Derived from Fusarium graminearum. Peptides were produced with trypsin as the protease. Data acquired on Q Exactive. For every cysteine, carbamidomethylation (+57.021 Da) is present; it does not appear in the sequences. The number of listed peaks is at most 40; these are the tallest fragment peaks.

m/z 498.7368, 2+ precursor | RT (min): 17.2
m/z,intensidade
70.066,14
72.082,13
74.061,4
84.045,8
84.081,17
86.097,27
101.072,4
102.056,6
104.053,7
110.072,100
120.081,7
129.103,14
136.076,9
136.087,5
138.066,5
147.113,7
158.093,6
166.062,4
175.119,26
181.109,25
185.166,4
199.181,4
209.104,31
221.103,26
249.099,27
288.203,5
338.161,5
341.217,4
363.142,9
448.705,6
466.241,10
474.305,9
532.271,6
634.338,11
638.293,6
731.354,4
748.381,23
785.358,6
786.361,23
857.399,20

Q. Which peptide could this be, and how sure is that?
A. [Gln->pyro-Glu]-QHNCSVIR
Estimated confidence: almost certain

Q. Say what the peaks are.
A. y1 = 175.119; y2 = 288.203; y4 = 474.305; y5 = 634.338; y6 = 748.381; b2 = 249.099; b3 = 363.142; y1-NH3 = 158.093; y6-NH3 = 731.354; a1 = 84.045; a2 = 221.103; immonium V = 72.082; immonium L/I = 86.097; immonium Q = 101.072; immonium H = 110.072

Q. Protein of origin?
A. Methionine aminopeptidase (FUG_LOCUS580675, A0A2H3FUC1, Gibberella zeae), residues 287 to 294.